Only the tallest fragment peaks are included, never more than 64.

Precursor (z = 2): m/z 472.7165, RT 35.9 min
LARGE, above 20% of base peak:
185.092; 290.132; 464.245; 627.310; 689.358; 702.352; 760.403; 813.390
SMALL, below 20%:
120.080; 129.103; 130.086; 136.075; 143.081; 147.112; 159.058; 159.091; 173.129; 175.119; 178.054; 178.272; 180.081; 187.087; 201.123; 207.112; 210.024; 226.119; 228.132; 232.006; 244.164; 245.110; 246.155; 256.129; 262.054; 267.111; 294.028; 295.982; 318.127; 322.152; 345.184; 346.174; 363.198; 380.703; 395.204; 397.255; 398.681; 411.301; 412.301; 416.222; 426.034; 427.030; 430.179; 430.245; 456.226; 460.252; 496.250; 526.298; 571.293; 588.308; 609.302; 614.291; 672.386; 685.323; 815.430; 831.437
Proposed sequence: MWYTSTR
Probability correct: 99%
Matched intensity: 40%
Cleavages seen: 5 of 6
Organism: Mus musculus
Residues whose order the peaks leave open: S5-T6
Assigned peaks: 627.31 (y5) | 290.13 (a2) | 813.39 (y6) | 464.25 (y4) | 318.13 (b2) | 175.12 (y1) | 159.09 (immonium W) | 136.08 (immonium Y) | 345.18 (y3-H2O) | 609.30 (y5-H2O) | 398.68 (y6-NH3++) | 363.20 (y3) | 346.17 (y3-NH3)

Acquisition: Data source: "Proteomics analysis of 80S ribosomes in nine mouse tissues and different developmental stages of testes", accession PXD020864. organism=Mus musculus. Experimental condition: material: kidney; time: adult; extract: 80S ribosome (monosome) proteins. The enzyme used for digestion was trypsin. The instrument was Orbitrap Fusion Lumos, and the fragmentation method was HCD.